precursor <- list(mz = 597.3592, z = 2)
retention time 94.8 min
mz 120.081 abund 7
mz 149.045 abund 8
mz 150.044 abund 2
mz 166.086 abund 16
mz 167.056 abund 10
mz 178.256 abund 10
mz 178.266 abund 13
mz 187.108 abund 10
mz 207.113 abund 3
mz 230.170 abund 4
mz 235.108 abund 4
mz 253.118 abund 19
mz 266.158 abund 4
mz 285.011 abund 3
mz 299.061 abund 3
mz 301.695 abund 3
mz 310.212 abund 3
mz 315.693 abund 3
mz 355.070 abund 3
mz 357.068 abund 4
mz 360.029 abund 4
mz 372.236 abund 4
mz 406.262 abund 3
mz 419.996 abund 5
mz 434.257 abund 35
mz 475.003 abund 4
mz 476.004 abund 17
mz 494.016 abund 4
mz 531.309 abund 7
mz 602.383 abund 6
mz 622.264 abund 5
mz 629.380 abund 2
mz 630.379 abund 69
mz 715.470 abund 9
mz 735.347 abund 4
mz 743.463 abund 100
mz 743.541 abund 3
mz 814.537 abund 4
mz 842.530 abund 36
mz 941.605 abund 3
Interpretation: (tmtpro)-EPVLVVSF
How sure: confident
Modifications: a TMTpro tag on the N-terminus
Calculated mass: 1192.7028 Da
Error: +0.9 ppm
Bonds covered: 7 of 7
Protein: NADH dehydrogenase [ubiquinone] 1 alpha subcomplex subunit 3 (Ndufa3, Q9CQ91)
Residues: 16-23
Taxon: Mus musculus
Specificity: one end was not made by the enzyme
Assigned peaks:
mz 120.081 abund 7 [imm F]
mz 149.045 abund 8 [n/a]
mz 150.044 abund 2 [n/a]
mz 166.086 abund 16 [y1]
mz 167.056 abund 10 [n/a]
mz 178.256 abund 10 [n/a]
mz 178.266 abund 13 [n/a]
mz 187.108 abund 10 [int(VS)]
mz 207.113 abund 3 [n/a]
mz 230.170 abund 4 [n/a]
mz 235.108 abund 4 [y2-18]
mz 253.118 abund 19 [y2]
mz 266.158 abund 4 [n/a]
mz 285.011 abund 3 [n/a]
mz 299.061 abund 3 [n/a]
mz 301.695 abund 3 [n/a]
mz 310.212 abund 3 [int(PVL)]
mz 315.693 abund 3 [n/a]
mz 355.070 abund 3 [n/a]
mz 357.068 abund 4 [n/a]
mz 360.029 abund 4 [n/a]
mz 372.236 abund 4 [n/a]
mz 406.262 abund 3 [a1]
mz 419.996 abund 5 [n/a]
mz 434.257 abund 35 [b1]
mz 475.003 abund 4 [n/a]
mz 476.004 abund 17 [n/a]
mz 494.016 abund 4 [n/a]
mz 531.309 abund 7 [b2]
mz 602.383 abund 6 [a3]
mz 622.264 abund 5 [n/a]
mz 629.380 abund 2 [n/a]
mz 630.379 abund 69 [b3]
mz 715.470 abund 9 [a4]
mz 735.347 abund 4 [n/a]
mz 743.463 abund 100 [b4]
mz 743.541 abund 3 [n/a]
mz 814.537 abund 4 [a5]
mz 842.530 abund 36 [b5]
mz 941.605 abund 3 [b6]

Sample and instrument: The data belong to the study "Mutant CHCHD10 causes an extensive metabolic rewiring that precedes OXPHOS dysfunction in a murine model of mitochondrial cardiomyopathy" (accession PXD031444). This one is from Mus musculus. Sample details: material: heart. The digest was prepared with trypsin. How were the spectra acquired? On Orbitrap Fusion Lumos, using HCD.